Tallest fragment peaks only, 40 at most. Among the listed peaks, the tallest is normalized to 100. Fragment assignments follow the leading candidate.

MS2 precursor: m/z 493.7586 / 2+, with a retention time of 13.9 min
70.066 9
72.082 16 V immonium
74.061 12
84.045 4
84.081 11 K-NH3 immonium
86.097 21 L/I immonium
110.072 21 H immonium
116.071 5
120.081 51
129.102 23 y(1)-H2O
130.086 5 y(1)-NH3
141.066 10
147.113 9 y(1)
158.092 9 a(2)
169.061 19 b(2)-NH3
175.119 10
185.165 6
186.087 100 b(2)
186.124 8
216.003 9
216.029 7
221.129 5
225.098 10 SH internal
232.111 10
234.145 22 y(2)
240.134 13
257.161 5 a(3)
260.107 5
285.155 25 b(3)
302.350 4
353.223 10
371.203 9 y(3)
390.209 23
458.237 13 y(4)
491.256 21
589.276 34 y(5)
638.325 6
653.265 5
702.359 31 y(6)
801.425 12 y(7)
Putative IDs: {"ANVIMSHSK": "99%"}
Formula: C41H71N13O13S; Mass error: +1.2 ppm; Matched intensity: 63%; Backbone bonds with an ion: 7 of 8; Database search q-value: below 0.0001; Protein match: Protein 21.1 (QR46_3204, A0A132NS16); Protein positions: 242-250
Likely interfering peptide: AGASHGGDSTFTGASR (3+, m/z 493.56): y(1) 175.119, y(4) 390.209, y(5) 491.256, y(6) 638.325, b(8) 653.265

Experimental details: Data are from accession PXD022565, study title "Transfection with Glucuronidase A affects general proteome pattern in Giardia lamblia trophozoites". The analysed material came from Giardia duodenalis assemblage B. Sample conditions: strain: WBC6; material: trophozoites; genotype: wild type (untransfected); medium: modified TYI-S-33. Protein cleavage by trypsin. How were the spectra acquired? On Q Exactive HF, using HCD.